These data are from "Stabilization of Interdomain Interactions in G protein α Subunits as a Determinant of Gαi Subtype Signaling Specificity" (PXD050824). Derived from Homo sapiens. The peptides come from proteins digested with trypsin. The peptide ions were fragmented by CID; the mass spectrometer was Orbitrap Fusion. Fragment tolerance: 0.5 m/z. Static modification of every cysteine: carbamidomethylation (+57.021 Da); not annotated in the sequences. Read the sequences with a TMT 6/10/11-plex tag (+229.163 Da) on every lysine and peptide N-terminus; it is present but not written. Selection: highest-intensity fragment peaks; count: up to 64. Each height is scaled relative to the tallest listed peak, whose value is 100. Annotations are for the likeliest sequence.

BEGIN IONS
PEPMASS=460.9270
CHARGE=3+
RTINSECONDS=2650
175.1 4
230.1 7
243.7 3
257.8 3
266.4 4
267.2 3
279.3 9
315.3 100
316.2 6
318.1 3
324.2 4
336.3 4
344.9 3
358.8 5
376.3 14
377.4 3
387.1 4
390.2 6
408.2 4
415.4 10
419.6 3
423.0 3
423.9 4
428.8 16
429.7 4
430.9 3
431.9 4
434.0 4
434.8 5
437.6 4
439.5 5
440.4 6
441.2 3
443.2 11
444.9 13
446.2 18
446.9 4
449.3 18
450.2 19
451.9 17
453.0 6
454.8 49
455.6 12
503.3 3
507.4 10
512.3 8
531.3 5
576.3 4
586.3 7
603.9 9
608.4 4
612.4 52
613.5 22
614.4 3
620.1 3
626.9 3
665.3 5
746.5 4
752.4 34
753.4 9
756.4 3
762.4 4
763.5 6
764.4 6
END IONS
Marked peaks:
b3²⁺: 315.3
y1: 376.3
y1+i: 377.4
b6-H2O²⁺: 428.8
precursor-H2O³⁺: 454.8
y2: 507.4
y3: 608.4
b3-NH3: 612.4
b3-NH3+i: 613.5
y4: 665.3
y5: 752.4
y5+i: 753.4
What it could be:
1) RQDSGTMK (confidence 0.99)
Calculated monoisotopic mass: 1379.7597 Da | Error: -0.4 ppm | Explained intensity: 50% | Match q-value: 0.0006 | Organism: Homo sapiens | Order taken from the database: R1-D3